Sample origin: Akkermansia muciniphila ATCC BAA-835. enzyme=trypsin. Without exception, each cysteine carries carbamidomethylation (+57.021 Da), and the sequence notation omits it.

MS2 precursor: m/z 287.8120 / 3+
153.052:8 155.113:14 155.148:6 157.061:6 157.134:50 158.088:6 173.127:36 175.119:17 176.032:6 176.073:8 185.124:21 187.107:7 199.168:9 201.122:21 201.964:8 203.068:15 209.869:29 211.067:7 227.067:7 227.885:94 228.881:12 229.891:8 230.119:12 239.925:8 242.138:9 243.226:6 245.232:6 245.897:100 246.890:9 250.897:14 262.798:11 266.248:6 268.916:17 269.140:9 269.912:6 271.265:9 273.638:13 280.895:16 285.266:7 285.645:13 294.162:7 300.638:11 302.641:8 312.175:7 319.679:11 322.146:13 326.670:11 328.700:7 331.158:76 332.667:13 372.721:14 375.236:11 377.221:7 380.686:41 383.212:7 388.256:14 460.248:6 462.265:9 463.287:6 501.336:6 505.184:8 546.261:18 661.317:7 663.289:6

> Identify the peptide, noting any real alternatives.
TVDSFHR
Reliability: fairly high, 90%
Other possibilities: none in contention

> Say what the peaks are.
158.088 y1-NH3; 173.127 a2; 175.119 y1; 201.122 b2; 273.638 y4++; 294.162 y2-H2O; 312.175 y2; 322.146 y5-H2O++; 331.158 y5++; 380.686 y6++; 661.317 y5